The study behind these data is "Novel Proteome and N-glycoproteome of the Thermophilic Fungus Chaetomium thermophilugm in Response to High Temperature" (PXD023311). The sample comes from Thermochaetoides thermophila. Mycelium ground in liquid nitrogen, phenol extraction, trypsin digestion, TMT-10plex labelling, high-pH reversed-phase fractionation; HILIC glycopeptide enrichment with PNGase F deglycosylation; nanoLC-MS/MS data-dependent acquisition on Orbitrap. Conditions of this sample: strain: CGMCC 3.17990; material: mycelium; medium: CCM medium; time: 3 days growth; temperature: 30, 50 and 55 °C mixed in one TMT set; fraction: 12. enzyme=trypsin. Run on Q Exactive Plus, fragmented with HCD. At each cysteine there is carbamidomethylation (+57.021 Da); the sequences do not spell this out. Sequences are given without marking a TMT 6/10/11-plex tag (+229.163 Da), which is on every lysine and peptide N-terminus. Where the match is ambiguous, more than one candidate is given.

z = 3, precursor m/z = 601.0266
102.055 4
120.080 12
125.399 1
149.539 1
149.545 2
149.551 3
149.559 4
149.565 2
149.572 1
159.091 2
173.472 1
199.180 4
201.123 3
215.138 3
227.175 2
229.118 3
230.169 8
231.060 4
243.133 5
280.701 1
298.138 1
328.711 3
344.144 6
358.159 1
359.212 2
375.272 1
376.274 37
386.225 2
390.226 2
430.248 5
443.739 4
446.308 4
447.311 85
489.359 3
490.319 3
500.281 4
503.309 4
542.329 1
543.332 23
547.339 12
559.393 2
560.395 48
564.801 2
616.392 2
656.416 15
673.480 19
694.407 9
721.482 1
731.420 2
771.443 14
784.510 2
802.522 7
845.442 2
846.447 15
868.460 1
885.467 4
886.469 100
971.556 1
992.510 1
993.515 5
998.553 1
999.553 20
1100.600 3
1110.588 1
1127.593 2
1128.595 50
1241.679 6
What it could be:
* EALLDDLELLAK 99%
Mods: only the fixed ones; Molecular formula: C76[13C]8H143N15[15N]2O25; Precursor error: -3.9 ppm; Share of listed intensity explained: 80%; Bonds covered: 11 of 11; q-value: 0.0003; Protein match: leucine--tRNA ligase (CTHT_0067600, G0SGU5); Residues: 241-252; Organism: Chaetomium thermophilum; Precursor neutral mass: 1800.058 Da
Ion assignments: imm(E) at 102.055 | int LL-CO at 199.180 | int LD-CO at 201.123 | int LE-CO at 215.138 | int LL at 227.175 | int LD at 229.118 | intact tag at 230.169 | int DD at 231.060 | int LE at 243.133 | y3^2 at 280.701 | int LDD at 344.144 | int DLE at 358.159 | b1 at 359.212 | y1 at 376.274 | b2 at 430.248 | y2 at 447.311 | b3 at 543.332 | y3 at 560.395 | b4 at 656.416 | y4 at 673.480 | b5 at 771.443 | y5-H2O at 784.510 | y5 at 802.522 | b6-H2O at 868.460 | b6 at 886.469 | a7 at 971.556 | b7 at 999.553 | a8 at 1100.600 | b8-H2O at 1110.588 | b8 at 1128.595 | b9 at 1241.679